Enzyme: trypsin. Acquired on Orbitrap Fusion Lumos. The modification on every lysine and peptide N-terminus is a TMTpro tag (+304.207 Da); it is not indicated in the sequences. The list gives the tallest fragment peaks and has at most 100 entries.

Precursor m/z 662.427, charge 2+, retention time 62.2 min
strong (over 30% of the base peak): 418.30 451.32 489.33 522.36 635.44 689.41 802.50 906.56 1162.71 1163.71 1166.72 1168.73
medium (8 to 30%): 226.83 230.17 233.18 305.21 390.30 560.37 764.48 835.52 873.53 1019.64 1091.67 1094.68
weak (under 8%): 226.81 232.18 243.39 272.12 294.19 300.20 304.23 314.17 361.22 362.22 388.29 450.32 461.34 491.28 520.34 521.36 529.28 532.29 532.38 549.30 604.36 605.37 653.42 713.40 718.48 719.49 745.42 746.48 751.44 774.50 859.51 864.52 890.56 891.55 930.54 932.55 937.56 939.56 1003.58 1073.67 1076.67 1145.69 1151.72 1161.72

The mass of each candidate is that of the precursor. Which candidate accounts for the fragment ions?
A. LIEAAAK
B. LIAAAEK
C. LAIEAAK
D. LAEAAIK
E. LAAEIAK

E, peptide LAAEIAK.

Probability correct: 95%
Peak identities:
b4: 689.41
b1: 418.30
y2: 522.36
b5: 802.50
y1: 451.32
b2: 489.33
y6: 906.56
y3: 635.44
b6: 873.53
b3: 560.37
y5: 835.52
cleaved tag: 305.21
a1: 390.30
y4: 764.48
parent-H2O^2+: 653.42
a5: 774.50
a2: 461.34
a3: 532.38
int(AAE): 272.12
int(AEI): 314.17